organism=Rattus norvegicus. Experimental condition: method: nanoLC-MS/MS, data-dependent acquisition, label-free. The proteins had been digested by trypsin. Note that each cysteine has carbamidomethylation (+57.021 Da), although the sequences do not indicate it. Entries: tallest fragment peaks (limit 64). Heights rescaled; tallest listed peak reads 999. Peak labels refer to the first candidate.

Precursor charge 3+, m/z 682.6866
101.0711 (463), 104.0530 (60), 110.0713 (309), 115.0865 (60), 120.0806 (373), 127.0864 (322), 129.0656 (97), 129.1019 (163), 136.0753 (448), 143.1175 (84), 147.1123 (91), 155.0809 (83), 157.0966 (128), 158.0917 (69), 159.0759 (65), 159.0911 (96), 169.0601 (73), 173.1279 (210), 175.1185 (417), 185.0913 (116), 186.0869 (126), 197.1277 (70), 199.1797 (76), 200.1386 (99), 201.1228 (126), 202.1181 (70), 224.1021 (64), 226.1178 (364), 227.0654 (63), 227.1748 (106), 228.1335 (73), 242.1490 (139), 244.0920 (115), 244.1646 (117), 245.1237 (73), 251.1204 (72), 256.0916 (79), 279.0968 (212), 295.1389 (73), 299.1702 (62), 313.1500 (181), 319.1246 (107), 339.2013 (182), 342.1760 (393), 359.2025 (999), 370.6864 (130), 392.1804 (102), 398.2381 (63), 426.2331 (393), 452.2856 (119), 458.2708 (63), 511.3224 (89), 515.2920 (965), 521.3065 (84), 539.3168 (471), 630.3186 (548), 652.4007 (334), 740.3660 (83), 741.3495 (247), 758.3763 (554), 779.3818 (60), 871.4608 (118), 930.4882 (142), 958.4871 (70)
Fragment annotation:
175.1185,y1 +R
359.2025,y3 +PS
458.2708,y4 +V
515.2920,y5 +G
630.3186,y6 +D
758.3763,y7 +Q
871.4608,y8 +L
958.4871,y9 +S
185.0913,b2 +SP
313.1500,b3 +Q
426.2331,b4 +L
539.3168,b5 +L
652.4007,b6 +I
930.4882,b8 +YD
158.0917,y1-17
245.1237,y2-17
342.1760,y3-17
740.3660,y7-18
741.3495,y7-17
370.6864,y7-18^2
295.1389,b3-18
521.3065,b5-18
157.0966,a2
398.2381,a4
511.3224,a5
159.0759,internal AS
173.1279,internal SL-28
197.1277,internal VP
199.1797,internal LL-28
201.1228,internal SL
226.1178,internal PQ
227.1748,internal LL
242.1490,internal QL
244.0920,internal QD
279.0968,internal YD
339.2013,internal PQL
392.1804,internal IYD
452.2856,internal PQLL
101.0711,Imm-Q
136.0753,Imm-Y
Proposed peptide: SPQLLIYDASSLQDGVPSR
Est. probability: 99%
Monoisotopic mass: 2045.0429 Da | Cleavages seen: 14 of 18 | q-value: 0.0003 | Species: Rattus norvegicus | Precursor neutral mass: 2045.038 Da | Order not fixed by the main ion series: S1-P2, Y7-D8, A9-S10, P17-S18